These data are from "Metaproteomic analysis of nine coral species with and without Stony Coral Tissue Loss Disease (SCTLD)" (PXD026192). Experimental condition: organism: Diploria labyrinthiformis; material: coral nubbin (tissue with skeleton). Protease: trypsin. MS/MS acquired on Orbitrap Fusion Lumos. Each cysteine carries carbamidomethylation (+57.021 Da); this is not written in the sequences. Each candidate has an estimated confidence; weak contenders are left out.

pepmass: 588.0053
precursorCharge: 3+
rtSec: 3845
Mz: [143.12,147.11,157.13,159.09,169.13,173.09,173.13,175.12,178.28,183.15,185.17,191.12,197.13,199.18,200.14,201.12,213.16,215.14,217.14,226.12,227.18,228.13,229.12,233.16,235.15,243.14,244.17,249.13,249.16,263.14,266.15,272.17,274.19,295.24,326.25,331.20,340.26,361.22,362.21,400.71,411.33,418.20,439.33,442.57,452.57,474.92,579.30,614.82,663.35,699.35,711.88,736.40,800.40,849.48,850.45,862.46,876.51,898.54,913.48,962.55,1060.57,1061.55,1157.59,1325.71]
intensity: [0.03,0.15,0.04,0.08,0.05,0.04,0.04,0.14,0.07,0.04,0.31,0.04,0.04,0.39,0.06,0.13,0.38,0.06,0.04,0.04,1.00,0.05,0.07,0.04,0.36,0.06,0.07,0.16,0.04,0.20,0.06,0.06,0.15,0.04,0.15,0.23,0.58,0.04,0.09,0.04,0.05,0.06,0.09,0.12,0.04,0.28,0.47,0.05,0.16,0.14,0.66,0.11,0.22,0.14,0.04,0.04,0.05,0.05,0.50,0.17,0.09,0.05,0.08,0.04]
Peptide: IIIPPAPPKPDFDVSR (very strong)
Molecular formula: C83H132N20O22
Calculated monoisotopic mass: 1760.9825 Da
Error: +6.6 ppm
Explained intensity: 43%
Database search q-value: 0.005
Peptide ends: one end was not made by the enzyme
Residues whose order the peaks leave open: P7-K9, P10-D13, V14-S15
Fragment ions:
y1: 175.12
y3: 361.22
y7 2+: 418.20
y10: 1157.59
y10 2+: 579.30
y11 2+: 614.82
y12: 1325.71
y12 2+: 663.35
y13 2+: 711.88
y13 3+: 474.92
b2: 227.18
b3: 340.26
a2: 199.18
int PPA: 266.15